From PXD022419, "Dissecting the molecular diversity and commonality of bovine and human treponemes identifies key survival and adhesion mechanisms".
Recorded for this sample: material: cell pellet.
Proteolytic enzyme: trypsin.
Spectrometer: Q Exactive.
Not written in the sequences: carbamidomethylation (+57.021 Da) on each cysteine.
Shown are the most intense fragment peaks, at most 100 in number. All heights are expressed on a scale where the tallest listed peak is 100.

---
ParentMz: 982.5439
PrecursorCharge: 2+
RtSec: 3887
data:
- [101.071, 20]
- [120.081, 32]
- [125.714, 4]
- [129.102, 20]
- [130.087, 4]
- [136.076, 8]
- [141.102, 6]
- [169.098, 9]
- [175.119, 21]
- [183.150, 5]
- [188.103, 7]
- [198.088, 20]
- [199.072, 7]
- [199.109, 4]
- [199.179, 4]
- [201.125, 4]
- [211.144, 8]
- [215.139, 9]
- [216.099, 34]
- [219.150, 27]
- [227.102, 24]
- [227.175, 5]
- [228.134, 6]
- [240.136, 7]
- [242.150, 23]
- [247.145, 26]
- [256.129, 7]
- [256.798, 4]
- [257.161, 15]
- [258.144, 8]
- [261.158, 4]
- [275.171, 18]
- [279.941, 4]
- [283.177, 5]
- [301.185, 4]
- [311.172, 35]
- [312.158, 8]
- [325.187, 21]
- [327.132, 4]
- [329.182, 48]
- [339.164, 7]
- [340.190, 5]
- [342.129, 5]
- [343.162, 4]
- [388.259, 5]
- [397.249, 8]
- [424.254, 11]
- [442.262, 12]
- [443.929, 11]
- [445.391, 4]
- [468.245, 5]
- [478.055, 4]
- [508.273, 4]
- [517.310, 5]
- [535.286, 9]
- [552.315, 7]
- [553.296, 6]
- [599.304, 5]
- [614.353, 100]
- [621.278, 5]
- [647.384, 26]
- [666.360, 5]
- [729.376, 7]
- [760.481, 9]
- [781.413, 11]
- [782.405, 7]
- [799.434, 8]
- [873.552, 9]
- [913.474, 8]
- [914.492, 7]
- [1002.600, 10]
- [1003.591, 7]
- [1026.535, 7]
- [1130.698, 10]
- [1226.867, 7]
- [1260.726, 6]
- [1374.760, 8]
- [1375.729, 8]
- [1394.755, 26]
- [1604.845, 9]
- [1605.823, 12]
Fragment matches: immonium F at 120.081; a2 at 219.150; y5 at 647.384; b2 at 247.145; y1 at 175.119; y8 at 1002.600; y9 at 1130.698; y6 at 760.481; y7 at 873.552; y13 at 1604.845; immonium Y at 136.076; y11 at 1374.760
Candidate: VFITEDEKELLPVYLR
Chance of being right: 99%
Modified residues: none
Matched intensity: 20%
Bonds covered: 9 of 15
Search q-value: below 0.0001
Protein: Chaperone protein HtpG (htpG, A0AA87NRT2)
Location: 318-333
Measured neutral mass: 1963.073 Da